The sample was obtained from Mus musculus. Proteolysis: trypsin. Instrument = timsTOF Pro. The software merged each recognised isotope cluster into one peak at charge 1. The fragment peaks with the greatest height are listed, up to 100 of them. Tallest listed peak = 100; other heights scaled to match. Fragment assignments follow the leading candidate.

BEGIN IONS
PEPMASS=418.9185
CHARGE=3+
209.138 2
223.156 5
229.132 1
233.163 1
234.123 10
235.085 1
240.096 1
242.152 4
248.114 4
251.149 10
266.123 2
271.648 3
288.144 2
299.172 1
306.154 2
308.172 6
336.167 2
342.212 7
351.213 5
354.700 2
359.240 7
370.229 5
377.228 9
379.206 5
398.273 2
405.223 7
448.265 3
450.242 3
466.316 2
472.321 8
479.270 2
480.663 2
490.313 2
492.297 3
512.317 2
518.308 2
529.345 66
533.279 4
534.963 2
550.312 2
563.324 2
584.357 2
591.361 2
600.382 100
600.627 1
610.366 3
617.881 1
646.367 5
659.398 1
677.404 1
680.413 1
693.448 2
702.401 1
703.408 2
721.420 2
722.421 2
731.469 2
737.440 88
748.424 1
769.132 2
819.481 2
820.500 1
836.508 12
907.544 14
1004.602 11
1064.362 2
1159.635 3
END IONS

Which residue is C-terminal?
R, arginine.

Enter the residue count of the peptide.
Residues: 12.

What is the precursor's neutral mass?
Applying (m/z − 1.00728) × 3 yields 1253.734 Da.

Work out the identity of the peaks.
223.156 is a2; 229.132 is y2-17; 242.152 is int(AGI); 251.149 is b2; 266.123 is int(HAG); 306.154 is int(HPA); 308.172 is int(AVH); 342.212 is y3-17; 354.700 is b7-18^2; 359.240 is y3; 379.206 is int(AVHA); 405.223 is int(HPAV); 472.321 is y4; 490.313 is a5; 512.317 is y5-17; 518.308 is b5; 529.345 is y5; 533.279 is int(PAVHAG); 600.382 is y6; 737.440 is y7; 819.481 is y8-17; 836.508 is y8; 907.544 is y9; 1004.602 is y10

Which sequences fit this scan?
1. LHPAVHAGILAR - confident, 99%